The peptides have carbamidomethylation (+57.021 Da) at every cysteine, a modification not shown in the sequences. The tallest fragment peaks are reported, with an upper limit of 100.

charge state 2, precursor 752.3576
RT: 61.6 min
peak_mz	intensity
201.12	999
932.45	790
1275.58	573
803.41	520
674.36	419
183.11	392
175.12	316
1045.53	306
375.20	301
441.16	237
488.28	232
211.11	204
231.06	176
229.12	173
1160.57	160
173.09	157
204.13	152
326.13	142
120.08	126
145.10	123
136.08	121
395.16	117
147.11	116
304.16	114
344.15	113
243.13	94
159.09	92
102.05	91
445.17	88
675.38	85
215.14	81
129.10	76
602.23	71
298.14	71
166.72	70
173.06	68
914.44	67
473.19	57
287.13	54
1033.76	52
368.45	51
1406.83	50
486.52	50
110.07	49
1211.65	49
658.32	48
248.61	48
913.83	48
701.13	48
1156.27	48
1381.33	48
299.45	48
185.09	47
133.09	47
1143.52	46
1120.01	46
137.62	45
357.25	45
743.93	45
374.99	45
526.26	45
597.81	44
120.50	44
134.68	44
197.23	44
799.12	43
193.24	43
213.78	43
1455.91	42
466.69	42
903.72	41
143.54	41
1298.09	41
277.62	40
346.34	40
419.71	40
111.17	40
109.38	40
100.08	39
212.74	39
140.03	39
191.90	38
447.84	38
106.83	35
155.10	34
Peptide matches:
1) EVDDLEQ(deam)WIAER, high, 99%
PTMs: deamidation on Q7 | Molecular formula: C65H98N16O25 | Monoisotopic mass: 1502.6889 Da | Intensity explained: 63% | Protein match: Spectrin beta chain, non-erythrocytic 1 (SPTBN1, Q01082) | Order not fixed by the main ion series: E1-V2
Fragment annotation:
a1	102.05
imm. W	159.09
y1	175.12
a2	201.12
b2-H2O	211.11
internal LE-CO	215.14
b2	229.12
internal DD	231.06
internal LE	243.13
y2-NH3	287.13
y2	304.16
b3-H2O	326.13
b3	344.15
y3	375.20
b4-H2O	441.16
internal EQ(deam)W	445.17
internal DDLE	473.19
y4	488.28
y5	674.36
y6	803.41
y7-H2O	914.44
y7	932.45
y8	1045.53
y9	1160.57
y10	1275.58

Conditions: The material is from Homo sapiens. Recorded for this sample: clinical group: histologically normal; time: adult; material: lung; extract: basic reversed-phase peptide fractionation; method: basic reversed-phase fractionation, LTQ Orbitrap Velos; fraction: 10. Cleaved with trypsin. Which fragmentation method? HCD.